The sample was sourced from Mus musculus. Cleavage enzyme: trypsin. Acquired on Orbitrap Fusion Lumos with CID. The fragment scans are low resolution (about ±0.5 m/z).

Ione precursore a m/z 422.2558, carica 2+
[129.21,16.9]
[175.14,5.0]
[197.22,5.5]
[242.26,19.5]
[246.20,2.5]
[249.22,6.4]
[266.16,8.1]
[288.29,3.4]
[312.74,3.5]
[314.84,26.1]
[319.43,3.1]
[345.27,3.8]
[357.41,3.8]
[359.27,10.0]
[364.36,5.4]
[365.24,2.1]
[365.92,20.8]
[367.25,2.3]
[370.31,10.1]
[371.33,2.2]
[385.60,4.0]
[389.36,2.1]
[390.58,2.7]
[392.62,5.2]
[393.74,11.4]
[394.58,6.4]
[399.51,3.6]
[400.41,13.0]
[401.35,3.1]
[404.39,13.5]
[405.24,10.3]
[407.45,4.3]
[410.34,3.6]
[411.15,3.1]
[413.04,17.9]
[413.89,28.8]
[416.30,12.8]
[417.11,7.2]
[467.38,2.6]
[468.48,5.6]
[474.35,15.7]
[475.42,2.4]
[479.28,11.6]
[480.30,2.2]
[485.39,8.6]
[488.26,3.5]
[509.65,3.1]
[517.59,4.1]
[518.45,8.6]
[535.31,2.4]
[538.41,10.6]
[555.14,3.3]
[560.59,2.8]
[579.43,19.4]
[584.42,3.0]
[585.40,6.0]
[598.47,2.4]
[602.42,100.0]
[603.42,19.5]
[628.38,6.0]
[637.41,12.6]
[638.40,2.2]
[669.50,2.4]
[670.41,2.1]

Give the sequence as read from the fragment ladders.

The precursor is at m/z 422.2558, its charge is 2+, and its neutral mass is 842.497 Da.

y ions, from the C-terminus, starting at water plus a proton (19.018):
y1 175.14: +156.12 = R
y2 246.20: +71.06 = A
y3 359.27: +113.07 = L/I
y4 474.35: +115.08 = D
y5 602.42: +128.07 = K/Q
Between the last y ion and the whole peptide (MH+): 241.08 = a gap that fits K/Q + L/I (order open)

b series, read from the N-terminus, beginning at a proton (1.007):
b2 242.26: +241.25 = a gap that fits K/Q + L/I (order open)
b3 370.31: +128.05 = K/Q
b4 485.39: +115.08 = D
b5 598.47: +113.08 = L/I
b6 669.50: +71.03 = A
Last b ion to whole peptide (MH+, less water): 155.99 = R

From these steps alone: {241.25}(K/Q)DLAR. Mass does not tell L from I, so L stands for either.

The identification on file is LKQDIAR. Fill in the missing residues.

241.25 = LK (calculated 241.179)
Calculated mass 842.497 Da; observed 842.497 Da.

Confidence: 99%
Assigned peaks: 175.14: y1 | 246.20: y2 | 359.27: y3 | 474.35: y4 | 602.42: y5 | 365.92: y6²⁺ | 242.26: b2 | 370.31: b3 | 485.39: b4 | 598.47: b5 | 669.50: b6 | 584.42: y5-H2O | 585.40: y5-NH3 | 467.38: b4-H2O | 371.33: b3+i | 475.42: y4+i | 603.42: y5+i